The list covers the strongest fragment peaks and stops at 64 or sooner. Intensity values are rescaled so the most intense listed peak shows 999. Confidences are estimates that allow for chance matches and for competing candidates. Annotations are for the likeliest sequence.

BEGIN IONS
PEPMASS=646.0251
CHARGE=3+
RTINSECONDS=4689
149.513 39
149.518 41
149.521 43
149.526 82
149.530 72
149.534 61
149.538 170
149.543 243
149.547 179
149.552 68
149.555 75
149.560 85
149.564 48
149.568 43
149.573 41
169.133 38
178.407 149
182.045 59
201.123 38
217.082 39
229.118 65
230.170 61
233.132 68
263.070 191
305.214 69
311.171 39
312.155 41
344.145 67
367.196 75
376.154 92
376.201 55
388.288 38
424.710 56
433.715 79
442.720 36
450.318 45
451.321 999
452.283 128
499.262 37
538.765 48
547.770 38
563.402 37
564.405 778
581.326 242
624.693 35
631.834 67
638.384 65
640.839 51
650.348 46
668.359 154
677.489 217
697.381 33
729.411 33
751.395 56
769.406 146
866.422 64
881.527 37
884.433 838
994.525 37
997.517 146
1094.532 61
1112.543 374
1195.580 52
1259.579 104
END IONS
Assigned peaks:
  451.321 y1+
  564.405 y2+
  677.489 y3+
  452.283 b1+
  581.326 b2+
  668.359 b3+
  769.406 b4+
  884.433 b5+
  997.517 b6+
  1112.543 b7+
  1259.579 b8+
  650.348 b3-H2O+
  751.395 b4-H2O+
  866.422 b5-H2O+
  1094.532 b7-H2O+
  1195.580 b8-CH4SO+
  624.693 p-CH4SO+++
  201.123 int(DL-CO)
  217.082 int(ES)
  229.118 int(DL)
  263.070 int(DM[Oxidation])
  344.145 int(DLD)
  376.154 int(LDM[Oxidation])
  305.214 whole tag
Proposed sequence: [TMTpro]-FESTDLDM[Oxidation]LIK[TMTpro]
Probability: 99%
Next best: none in contention
Theoretical neutral mass: 1935.0520 Da; Mass error: +0.8 ppm; Explained intensity: 66%; Bond coverage: 10 of 10; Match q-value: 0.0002; Protein match: Nucleobindin-2 (NUCB2, P80303); Taxon: Homo sapiens; Precursor neutral mass: 1935.053 Da

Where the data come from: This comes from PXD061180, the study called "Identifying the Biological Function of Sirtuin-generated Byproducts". Species: Homo sapiens. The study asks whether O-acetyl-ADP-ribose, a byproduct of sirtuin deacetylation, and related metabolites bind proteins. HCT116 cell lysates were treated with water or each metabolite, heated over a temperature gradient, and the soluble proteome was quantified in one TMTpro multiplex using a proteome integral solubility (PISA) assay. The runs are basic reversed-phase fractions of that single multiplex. Experimental condition: strain: HCT116; material: cell lysate; extract: soluble fraction after 48-58 °C heat gradient; multiplexed treatments: water control, O-acetyl-ADP-ribose, ADP-ribose, nicotinamide, NAD, AMP (1 mM each). Digest: trypsin. The instrument in this experiment was Orbitrap Fusion Lumos; ions were fragmented by HCD.